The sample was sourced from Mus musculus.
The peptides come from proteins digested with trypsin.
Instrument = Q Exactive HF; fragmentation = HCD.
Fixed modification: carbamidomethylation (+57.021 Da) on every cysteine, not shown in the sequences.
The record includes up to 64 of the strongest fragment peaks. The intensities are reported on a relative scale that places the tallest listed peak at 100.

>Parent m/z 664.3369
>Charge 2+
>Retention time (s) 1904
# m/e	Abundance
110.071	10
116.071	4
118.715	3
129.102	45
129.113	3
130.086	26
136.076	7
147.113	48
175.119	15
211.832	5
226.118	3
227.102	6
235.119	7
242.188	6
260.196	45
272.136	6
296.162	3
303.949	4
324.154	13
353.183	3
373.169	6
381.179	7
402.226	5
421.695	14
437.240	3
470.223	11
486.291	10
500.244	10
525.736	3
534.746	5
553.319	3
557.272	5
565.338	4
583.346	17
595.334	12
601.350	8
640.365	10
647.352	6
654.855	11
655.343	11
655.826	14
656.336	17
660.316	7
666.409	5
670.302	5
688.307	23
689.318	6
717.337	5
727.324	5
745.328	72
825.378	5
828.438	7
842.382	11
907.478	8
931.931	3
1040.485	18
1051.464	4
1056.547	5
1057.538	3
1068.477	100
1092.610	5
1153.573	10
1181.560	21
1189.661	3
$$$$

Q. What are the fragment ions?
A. y1 +K 147.113, y2 +I 260.196, y4 +PE 486.291, y5 +P 583.346, y6 +G 640.365, y8 +GM 828.438, y10 +VE 1056.547, b2 +RD 272.136, b4 +VE 500.244, b5 +G 557.272, b6 +M 688.307, b7 +G 745.328, b7²⁺ 373.169, b8 +P 842.382, b8²⁺ 421.695, b9²⁺ +P 470.223, b10 +E 1068.477, b10²⁺ 534.746, b11 +I 1181.560, y1-H2O 129.102, y1-NH3 130.086, y2-H2O 242.188, y5-H2O 565.338, b6-H2O 670.302, b7-H2O 727.324, b10-NH3 1051.464, b10-H2O²⁺ 525.736, a1 129.113, a6 660.316, a7 717.337, a10 1040.485, a11 1153.573, precursor-NH3²⁺ 655.826, internal-PE 227.102, internal-PPE 324.154, internal-GPPE 381.179, internal-PPEI 437.240

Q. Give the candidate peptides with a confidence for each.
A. RDVEGMGPPEIK (confidence 99%)

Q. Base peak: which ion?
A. m/z 1068.477 is labelled b10, which refers to the first 10 residues (RDVEGMGPPE), charge 1+.

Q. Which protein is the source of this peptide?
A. Ryanodine receptor 1 (Ryr1, E9PZQ0), residues 330 to 341.

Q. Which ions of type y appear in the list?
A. y1, y2, y4, y5, y6, y8 and y10.

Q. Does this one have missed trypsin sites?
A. The enzyme failed to cut after R1, giving a count of 1.